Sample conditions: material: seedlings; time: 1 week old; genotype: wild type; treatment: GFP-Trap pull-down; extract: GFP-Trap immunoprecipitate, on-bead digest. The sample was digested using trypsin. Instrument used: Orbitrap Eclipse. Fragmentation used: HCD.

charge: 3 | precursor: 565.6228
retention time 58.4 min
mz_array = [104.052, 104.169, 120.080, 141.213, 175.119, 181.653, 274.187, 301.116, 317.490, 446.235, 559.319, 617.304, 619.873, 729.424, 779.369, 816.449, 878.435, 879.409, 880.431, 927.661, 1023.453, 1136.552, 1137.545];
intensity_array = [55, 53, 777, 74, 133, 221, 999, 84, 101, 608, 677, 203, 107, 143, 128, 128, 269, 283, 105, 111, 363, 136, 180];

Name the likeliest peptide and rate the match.
IRDTMFDSGLLGDVR
Reliability: 99%

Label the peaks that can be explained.
175.119 -> y1; 274.187 -> y2; 446.235 -> y4; 559.319 -> y5; 729.424 -> y7; 816.449 -> y8; 617.304 -> b5; 879.409 -> b7; 1023.453 -> b9; 104.052 -> immonium M; 120.080 -> immonium F

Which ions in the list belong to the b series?
b5, b7 and b9.

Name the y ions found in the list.
y1, y2, y4, y5, y7 and y8.